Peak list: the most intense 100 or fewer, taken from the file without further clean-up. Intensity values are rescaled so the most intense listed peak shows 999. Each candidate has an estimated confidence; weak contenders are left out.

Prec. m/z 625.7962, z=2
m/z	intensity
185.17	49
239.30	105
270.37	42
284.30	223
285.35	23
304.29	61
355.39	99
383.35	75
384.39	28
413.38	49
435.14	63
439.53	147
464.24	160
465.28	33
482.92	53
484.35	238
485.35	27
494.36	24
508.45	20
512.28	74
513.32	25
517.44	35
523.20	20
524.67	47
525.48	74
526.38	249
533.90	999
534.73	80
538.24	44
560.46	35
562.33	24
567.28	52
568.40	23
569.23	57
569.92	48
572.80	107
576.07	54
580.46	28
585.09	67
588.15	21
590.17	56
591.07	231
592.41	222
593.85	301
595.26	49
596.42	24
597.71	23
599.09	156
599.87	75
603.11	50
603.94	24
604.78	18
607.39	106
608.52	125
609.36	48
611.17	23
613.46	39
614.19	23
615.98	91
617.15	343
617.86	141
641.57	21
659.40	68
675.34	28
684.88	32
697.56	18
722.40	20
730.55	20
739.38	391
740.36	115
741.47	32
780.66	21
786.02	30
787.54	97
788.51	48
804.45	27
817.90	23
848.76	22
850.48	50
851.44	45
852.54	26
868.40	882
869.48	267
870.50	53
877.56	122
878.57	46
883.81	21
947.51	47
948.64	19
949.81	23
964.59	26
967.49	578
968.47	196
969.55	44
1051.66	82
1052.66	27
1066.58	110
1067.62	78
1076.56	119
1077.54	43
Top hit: LAVVEM[Oxidation]QC[Carbamidomethyl]ER
Probability: 99%
PTMs: oxidation on M6 and carbamidomethylation on C8; Elemental formula: C50H87N15O18S2; Precursor error: -1.3 ppm; Share of listed intensity explained: 58%; Cleavages seen: 8 of 9; Protein: HECT domain E3 ubiquitin protein ligase 4 (Hectd4, E9Q2E4); Residues: 2328-2337; Protein's organism: Mus musculus; Stretches of unproven order: L1-A2
Explained peaks: 304.29 y(2), 464.24 y(3), 592.41 y(4), 739.38 y(5), 868.40 y(6), 967.49 y(7), 1066.58 y(8), 533.90 y(8) 2+, 185.17 b(2), 284.30 b(3), 383.35 b(4), 659.40 b(6), 787.54 b(7), 947.51 b(8), 1076.56 b(9), 850.48 y(6)-H2O, 494.36 b(5)-H2O, 355.39 a(4), 484.35 y(7) 2+ or a(5), 617.15 p-H2O 2+, 384.39 b(4) iso1, 465.28 y(3) iso1, 740.36 y(5) iso1, 788.51 b(7) iso1, 869.48 y(6) iso1, 948.64 b(8) iso1, 968.47 y(7) iso1, 1067.62 y(8) iso1, 1077.54 b(9) iso1

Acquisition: organism=Mus musculus. Experimental condition: run type: fraction series; material: brain; extract: whole proteome, in-gel tryptic digest; fraction: 1. The enzyme used for digestion was trypsin. For these measurements the instrument was LTQ Orbitrap and fragmentation was done by CID. Expect fragment mass errors of up to 0.5 m/z.